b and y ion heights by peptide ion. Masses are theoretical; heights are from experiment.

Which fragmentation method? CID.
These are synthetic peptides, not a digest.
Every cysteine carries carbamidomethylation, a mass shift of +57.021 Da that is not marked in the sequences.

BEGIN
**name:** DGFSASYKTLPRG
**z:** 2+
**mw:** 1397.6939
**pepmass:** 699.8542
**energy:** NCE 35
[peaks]
{320.124, 3} "b3"
{329.193, 15} "y3"
{407.156, 2} "b4"
{442.277, 19} "y4"
{461.261, 4} "y8++"
{478.193, 2} "b5"
{479.219, 1} "b9++"
{496.780, 9} "y9++"
{540.296, 30} "y10++"
{543.325, 43} "y5"
{565.225, 2} "b6"
{584.288, 2} "b11++"
{613.830, 14} "y11++"
{642.341, 100} "y12++"
{662.338, 10} "b12++"
{671.420, 33} "y6"
{728.289, 2} "b7"
{834.483, 26} "y7"
{856.384, 1} "b8"
{921.515, 43} "y8"
{957.431, 10} "b9"
{992.552, 15} "y9"
{1070.515, 10} "b10"
{1079.584, 15} "y10"
END

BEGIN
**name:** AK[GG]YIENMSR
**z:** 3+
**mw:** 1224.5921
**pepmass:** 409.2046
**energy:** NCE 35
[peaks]
{175.119, 7} "y1"
{197.099, 4} "y3++"
{239.126, 5} "b3++"
{254.121, 31} "y4++"
{262.151, 62} "y2"
{295.668, 18} "b4++"
{314.182, 17} "b2"
{318.642, 10} "y5++"
{360.190, 68} "b5++"
{375.184, 14} "y6++"
{393.191, 43} "y3"
{417.211, 19} "b6++"
{456.716, 35} "y7++"
{477.246, 16} "b3"
{482.731, 32} "b7++"
{507.234, 100} "y4"
{526.247, 3} "b8++"
{577.785, 2} "y8++"
{590.330, 35} "b4"
{636.277, 18} "y5"
{719.372, 19} "b5"
{833.415, 12} "b6"
END

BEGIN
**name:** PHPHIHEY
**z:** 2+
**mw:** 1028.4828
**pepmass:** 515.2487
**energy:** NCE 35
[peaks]
{235.119, 67} "b2"
{360.190, 3} "b6++"
{398.193, 1} "y6++"
{424.712, 21} "b7++"
{448.183, 9} "y3"
{466.722, 10} "y7++"
{469.231, 3} "b4"
{561.267, 3} "y4"
{582.315, 7} "b5"
{698.326, 2} "y5"
{719.374, 9} "b6"
{795.378, 100} "y6"
END

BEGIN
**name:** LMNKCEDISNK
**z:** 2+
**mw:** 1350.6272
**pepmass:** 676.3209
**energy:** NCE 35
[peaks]
{245.132, 2} "b2"
{261.156, 5} "y2"
{348.188, 22} "y3"
{461.272, 21} "y4"
{487.270, 31} "b4"
{497.237, 5} "y8++"
{546.247, 2} "b9++"
{554.259, 100} "y9++"
{576.299, 13} "y5"
{603.268, 2} "b10++"
{619.779, 40} "y10++"
{647.300, 10} "b5"
{705.341, 11} "y6"
{776.343, 4} "b6"
{865.372, 42} "y7"
{891.370, 15} "b7"
{1004.454, 24} "b8"
{1091.486, 9} "b9"
{1107.510, 20} "y9"
{1205.529, 4} "b10"
END